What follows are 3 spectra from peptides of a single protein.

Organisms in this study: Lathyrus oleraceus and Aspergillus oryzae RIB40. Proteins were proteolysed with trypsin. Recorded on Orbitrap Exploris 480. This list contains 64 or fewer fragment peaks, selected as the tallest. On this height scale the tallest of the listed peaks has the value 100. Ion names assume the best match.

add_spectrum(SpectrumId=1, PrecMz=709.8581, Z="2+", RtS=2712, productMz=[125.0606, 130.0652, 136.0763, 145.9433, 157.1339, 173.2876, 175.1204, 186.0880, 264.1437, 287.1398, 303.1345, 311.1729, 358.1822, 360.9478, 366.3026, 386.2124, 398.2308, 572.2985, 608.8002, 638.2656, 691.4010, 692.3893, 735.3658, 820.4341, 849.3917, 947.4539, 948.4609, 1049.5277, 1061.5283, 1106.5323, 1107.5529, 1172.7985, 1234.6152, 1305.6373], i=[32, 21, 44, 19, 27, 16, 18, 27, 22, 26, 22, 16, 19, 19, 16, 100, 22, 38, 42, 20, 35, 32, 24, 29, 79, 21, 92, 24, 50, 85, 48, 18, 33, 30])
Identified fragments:
  175.1204 y1
  386.2124 y3
  572.2985 y4
  735.3658 y5
  849.3917 y6
  948.4609 y7
  1049.5277 y8
  1106.5323 y9
  1234.6152 y10
  1305.6373 y11
  608.8002 y10-H2O++
  157.1339 a2
  186.0880 internal QG
  136.0763 imm. Y
Putative IDs:
1. IAQGTVNYWPNR	0.99

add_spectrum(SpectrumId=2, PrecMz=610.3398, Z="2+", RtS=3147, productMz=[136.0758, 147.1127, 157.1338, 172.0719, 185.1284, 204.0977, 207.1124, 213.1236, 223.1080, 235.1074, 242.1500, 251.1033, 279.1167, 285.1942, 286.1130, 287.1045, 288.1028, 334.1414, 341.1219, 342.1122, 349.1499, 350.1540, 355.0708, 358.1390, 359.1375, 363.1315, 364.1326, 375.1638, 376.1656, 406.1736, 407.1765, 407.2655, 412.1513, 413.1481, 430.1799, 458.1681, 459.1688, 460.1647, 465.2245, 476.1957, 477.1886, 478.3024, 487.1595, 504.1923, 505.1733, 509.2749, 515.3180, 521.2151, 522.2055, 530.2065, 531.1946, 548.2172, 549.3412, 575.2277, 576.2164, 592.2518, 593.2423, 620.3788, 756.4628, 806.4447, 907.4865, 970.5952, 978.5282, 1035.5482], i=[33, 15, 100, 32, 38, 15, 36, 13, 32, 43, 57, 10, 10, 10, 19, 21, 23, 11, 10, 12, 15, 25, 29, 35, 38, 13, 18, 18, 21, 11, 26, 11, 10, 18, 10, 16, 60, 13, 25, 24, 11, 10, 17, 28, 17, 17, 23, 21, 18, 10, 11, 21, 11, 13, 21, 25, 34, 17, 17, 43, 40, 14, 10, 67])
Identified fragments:
  147.1127 y1
  407.2655 y3
  478.3024 y4
  549.3412 y5
  620.3788 y6
  806.4447 y8
  907.4865 y9
  978.5282 y10
  1035.5482 y11
  185.1284 b2
  242.1500 b3
  509.2749 y11-H2O++
  157.1338 a2
Putative IDs:
1. ALGATGEAAAFIK	0.99

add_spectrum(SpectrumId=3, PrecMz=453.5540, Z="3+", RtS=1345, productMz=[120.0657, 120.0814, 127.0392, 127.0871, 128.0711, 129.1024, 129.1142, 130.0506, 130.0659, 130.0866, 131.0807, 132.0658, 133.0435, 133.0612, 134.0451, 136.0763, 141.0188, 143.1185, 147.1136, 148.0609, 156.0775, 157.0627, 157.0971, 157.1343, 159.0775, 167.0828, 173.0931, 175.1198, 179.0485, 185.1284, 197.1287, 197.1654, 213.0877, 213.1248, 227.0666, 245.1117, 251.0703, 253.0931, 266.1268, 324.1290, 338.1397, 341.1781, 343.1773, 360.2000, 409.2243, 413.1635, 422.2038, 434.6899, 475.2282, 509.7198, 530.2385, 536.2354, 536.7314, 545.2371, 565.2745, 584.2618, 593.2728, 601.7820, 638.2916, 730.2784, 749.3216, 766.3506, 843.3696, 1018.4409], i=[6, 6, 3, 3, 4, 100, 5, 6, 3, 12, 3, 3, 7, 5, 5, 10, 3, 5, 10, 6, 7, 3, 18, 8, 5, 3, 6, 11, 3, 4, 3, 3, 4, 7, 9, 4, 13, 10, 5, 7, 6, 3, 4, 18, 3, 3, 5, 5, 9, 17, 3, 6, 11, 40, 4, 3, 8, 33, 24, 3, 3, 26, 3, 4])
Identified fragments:
  175.1198 y1
  360.2000 y3
  475.2282 y4
  638.2916 y5
  766.3506 y6
  1018.4409 y8
  509.7198 y8++
  545.2371 y9++
  601.7820 y10++
  157.0971 b2
  343.1773 y3-NH3
  749.3216 y6-NH3
  536.2354 y9-H2O++
  536.7314 y9-NH3++
  593.2728 y10-NH3++
  584.2618 b11-NH3++
  129.1024 a2
  157.1343 internal IA-CO
  185.1284 internal IA
  253.0931 internal DH
  266.1268 internal HQ
  324.1290 internal ADH
  129.1142 imm. R
  136.0763 imm. Y
Putative IDs:
1. GVIADHQYDGQR	0.99

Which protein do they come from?
Catalase (AO090701000158, Q2U962, Aspergillus oryzae).

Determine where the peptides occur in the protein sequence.
IAQGTVNYWPNR (418-429), GVIADHQYDGQR (610-621), ALGATGEAAAFIK (658-670).

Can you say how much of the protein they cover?
Coverage: 37 of 747 residues, 5%.